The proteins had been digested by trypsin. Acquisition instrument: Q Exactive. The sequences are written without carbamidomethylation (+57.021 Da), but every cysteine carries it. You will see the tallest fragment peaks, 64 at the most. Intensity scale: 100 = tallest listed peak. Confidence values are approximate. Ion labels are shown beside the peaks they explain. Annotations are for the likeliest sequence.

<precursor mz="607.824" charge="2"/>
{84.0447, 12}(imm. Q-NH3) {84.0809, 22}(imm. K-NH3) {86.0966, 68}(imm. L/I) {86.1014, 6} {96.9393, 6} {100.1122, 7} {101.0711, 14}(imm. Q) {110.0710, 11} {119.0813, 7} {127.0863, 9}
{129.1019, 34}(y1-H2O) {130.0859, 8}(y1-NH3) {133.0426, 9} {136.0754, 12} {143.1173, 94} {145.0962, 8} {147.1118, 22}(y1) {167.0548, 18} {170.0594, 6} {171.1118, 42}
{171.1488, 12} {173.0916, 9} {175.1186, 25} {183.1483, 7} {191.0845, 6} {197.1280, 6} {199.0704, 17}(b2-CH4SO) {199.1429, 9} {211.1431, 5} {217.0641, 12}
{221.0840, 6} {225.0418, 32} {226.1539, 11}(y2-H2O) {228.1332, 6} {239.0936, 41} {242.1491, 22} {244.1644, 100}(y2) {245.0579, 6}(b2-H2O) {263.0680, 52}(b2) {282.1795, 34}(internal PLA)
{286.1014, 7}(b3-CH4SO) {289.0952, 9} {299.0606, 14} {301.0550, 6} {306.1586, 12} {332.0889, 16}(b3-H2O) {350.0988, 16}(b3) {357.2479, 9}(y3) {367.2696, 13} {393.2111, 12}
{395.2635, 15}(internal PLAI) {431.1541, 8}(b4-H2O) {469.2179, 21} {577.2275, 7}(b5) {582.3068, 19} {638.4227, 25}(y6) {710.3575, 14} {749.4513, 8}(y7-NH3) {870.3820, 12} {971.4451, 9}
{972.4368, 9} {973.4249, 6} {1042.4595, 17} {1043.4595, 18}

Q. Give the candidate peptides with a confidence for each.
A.
1. M(ox)DSVQPLAIPK (confidence 0.99)
Further peaks fit a co-eluting peptide: GIATCQLYMR (2+, m/z 606.79): b2 171.1118, y1 175.1186, b3 242.1491, y2 306.1586, y3 469.2179, y4 582.3068, y5 710.3575, y7 971.4451